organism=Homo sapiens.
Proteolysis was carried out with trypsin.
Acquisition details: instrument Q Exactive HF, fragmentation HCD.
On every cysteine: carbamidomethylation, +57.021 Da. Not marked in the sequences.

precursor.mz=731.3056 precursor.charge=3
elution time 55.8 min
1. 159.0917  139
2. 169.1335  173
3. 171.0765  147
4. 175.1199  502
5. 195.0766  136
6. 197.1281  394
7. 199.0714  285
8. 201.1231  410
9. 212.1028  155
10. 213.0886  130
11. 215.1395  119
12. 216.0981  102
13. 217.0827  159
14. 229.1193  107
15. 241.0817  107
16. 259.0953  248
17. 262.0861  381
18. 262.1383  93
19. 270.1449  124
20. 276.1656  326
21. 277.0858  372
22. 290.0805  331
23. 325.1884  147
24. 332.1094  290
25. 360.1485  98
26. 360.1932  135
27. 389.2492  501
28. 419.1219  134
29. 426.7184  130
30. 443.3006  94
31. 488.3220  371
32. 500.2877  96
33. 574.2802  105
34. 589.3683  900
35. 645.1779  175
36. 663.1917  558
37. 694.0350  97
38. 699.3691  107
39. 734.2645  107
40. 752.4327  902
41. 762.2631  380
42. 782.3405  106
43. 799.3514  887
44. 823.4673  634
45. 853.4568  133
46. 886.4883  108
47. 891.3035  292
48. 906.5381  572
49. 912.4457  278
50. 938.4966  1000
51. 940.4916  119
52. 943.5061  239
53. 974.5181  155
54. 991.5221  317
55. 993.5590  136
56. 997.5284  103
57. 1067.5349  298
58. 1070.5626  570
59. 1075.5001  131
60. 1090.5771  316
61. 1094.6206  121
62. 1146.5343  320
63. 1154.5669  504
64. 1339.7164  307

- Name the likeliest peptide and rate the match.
  CEEEDVEM[Oxidation]SEDAYTVLTR (high, 99%)

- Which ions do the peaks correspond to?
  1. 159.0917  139 [n/a]
2. 169.1335  173 [n/a]
3. 171.0765  147 [n/a]
4. 175.1199  502 [y1]
5. 195.0766  136 [n/a]
6. 197.1281  394 [internal LT-H2O]
7. 199.0714  285 [internal SE-H2O]
8. 201.1231  410 [internal TV]
9. 212.1028  155 [n/a]
10. 213.0886  130 [n/a]
11. 215.1395  119 [internal LT]
12. 216.0981  102 [n/a]
13. 217.0827  159 [internal SE]
14. 229.1193  107 [internal VE]
15. 241.0817  107 [n/a]
16. 259.0953  248 [n/a]
17. 262.0861  381 [a2]
18. 262.1383  93 [n/a]
19. 270.1449  124 [n/a]
20. 276.1656  326 [y2]
21. 277.0858  372 [internal EM[Oxidation]]
22. 290.0805  331 [b2]
23. 325.1884  147 [n/a]
24. 332.1094  290 [internal SED]
25. 360.1485  98 [n/a]
26. 360.1932  135 [n/a]
27. 389.2492  501 [y3]
28. 419.1219  134 [b3]
29. 426.7184  130 [n/a]
30. 443.3006  94 [n/a]
31. 488.3220  371 [y4]
32. 500.2877  96 [n/a]
33. 574.2802  105 [n/a]
34. 589.3683  900 [y5]
35. 645.1779  175 [b5-H2O]
36. 663.1917  558 [b5]
37. 694.0350  97 [n/a]
38. 699.3691  107 [n/a]
39. 734.2645  107 [a6]
40. 752.4327  902 [y6]
41. 762.2631  380 [b6]
42. 782.3405  106 [n/a]
43. 799.3514  887 [n/a]
44. 823.4673  634 [y7]
45. 853.4568  133 [n/a]
46. 886.4883  108 [n/a]
47. 891.3035  292 [b7]
48. 906.5381  572 [n/a]
49. 912.4457  278 [n/a]
50. 938.4966  1000 [y8]
51. 940.4916  119 [n/a]
52. 943.5061  239 [n/a]
53. 974.5181  155 [n/a]
54. 991.5221  317 [n/a]
55. 993.5590  136 [n/a]
56. 997.5284  103 [n/a]
57. 1067.5349  298 [y9]
58. 1070.5626  570 [n/a]
59. 1075.5001  131 [n/a]
60. 1090.5771  316 [n/a]
61. 1094.6206  121 [n/a]
62. 1146.5343  320 [n/a]
63. 1154.5669  504 [y10]
64. 1339.7164  307 [n/a]

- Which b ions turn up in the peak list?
  b2, b3, b5, b6 and b7.

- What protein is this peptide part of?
  RuvB-like 2 (RUVBL2, Q9Y230), residues 375 to 392.

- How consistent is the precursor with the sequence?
  Theoretical m/z 731.3050; mass error +0.8 ppm.

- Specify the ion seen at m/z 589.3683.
  m/z 589.3683: y5, the last 5 residues (TVLTR), charge 1+.